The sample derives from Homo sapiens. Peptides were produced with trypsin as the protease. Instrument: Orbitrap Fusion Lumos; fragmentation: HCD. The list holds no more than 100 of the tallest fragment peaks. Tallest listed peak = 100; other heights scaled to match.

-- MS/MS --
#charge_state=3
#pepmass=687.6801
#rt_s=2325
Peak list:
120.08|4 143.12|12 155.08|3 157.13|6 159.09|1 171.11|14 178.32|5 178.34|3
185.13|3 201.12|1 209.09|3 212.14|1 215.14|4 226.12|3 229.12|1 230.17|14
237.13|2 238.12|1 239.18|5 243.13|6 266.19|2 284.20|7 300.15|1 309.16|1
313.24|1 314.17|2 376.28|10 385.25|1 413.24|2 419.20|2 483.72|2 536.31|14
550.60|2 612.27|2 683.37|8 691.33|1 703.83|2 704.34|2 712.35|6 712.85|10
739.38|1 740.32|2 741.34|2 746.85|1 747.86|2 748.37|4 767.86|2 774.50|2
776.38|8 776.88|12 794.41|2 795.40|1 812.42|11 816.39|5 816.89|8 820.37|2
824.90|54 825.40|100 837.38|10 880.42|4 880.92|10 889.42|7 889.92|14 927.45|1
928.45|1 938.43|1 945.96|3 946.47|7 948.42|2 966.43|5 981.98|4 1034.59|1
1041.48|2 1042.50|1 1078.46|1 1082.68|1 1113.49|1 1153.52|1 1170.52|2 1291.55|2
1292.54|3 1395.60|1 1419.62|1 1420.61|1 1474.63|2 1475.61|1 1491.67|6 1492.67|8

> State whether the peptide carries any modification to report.
Yes, this peptide carries carbamidomethylation on C15 and a TMT 6/10/11-plex tag on K16.

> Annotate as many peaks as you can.
y1 +K(tmt) = 376.28, y2 +C(cam) = 536.31, y3 +F = 683.37, y4 +E = 812.42, y5 +D = 927.45, y6 +N = 1041.48, y7 +E = 1170.52, y9++ +PR = 712.35, y10++ +A = 747.86, y11++ +G = 776.38, y12++ +P = 824.90, y13++ +E = 889.42, y14++ +I = 945.96, b2 +VA = 171.11, b3 +I = 284.20, b4 +E = 413.24, y4-H2O = 794.41, y4-NH3 = 795.40, y9-NH3++ = 703.83, y11-NH3++ = 767.86, y12-NH3++ = 816.39, y13-H2O++ = 880.42, y13-NH3++ = 880.92, b3-H2O = 266.19, a2 = 143.12, a4 = 385.25, int. PGA = 226.12, int. AIE = 314.17, int. PREND = 612.27, imm F = 120.08, tag ion = 230.17, y9-NH3++ iso1 = 704.34, y9++ iso1 = 712.85, y10++ iso1 = 748.37, y11++ iso1 = 776.88, y12-NH3++ iso1 = 816.89, y12++ iso1 = 825.40, y13++ iso1 = 889.92, y5 iso1 = 928.45

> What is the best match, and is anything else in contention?
VAIEPGAPRENDEFC(cam)K(tmt) (99%)

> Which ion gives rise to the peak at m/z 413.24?
Ion b4 is the peak at m/z 413.24: the first 4 residues (VAIE), charge 1+.

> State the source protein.
Sorbitol dehydrogenase (SORD, Q00796), residues 92 to 107.

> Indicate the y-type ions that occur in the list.
y1, y2, y3, y4, y5, y6, y7, y9, y10, y11, y12, y13 and y14.